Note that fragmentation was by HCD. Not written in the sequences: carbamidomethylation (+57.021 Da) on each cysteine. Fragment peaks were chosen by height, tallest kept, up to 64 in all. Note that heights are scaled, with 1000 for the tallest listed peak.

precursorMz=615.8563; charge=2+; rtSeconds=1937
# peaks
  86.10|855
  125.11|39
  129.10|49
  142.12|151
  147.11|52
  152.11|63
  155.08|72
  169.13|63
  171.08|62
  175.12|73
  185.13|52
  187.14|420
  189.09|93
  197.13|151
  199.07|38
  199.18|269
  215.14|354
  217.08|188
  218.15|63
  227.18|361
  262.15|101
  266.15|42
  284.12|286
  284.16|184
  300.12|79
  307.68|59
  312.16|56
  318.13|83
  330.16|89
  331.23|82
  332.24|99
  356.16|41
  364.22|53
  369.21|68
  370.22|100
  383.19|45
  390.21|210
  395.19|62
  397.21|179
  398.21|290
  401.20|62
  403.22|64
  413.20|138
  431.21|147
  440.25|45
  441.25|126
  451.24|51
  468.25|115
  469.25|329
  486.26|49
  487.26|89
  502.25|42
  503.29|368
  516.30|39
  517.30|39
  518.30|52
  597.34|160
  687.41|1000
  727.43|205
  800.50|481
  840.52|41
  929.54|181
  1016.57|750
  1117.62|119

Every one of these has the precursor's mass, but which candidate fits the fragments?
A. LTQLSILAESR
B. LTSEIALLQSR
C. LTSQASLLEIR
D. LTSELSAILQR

LTSEIALLQSR, listed as B. Matches among the b and y ions: 6 for A, 11 for B, 5 for C and 8 for D.

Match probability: 0.99
Assignments: 687.41 y6, 86.10 imm L/I, 1016.57 y9, 800.50 y7, 187.14 a2, 503.29 y4, 227.18 int LL, 215.14 b2, 199.18 int LL-CO, 390.21 y3, 217.08 int SE, 284.16 b3-H2O, 929.54 y8, 197.13 b2-H2O, 431.21 b4, 413.20 b4-H2O, 1117.62 y10, 262.15 y2, 189.09 int TS, 330.16 int SEI, 318.13 int TSE, 300.12 int TSE-H2O, 175.12 y1, 403.22 a4, 171.08 int TS-H2O, 401.20 int SEIA, 312.16 int SEI-H2O, 185.13 int IA, 199.07 int SE-H2O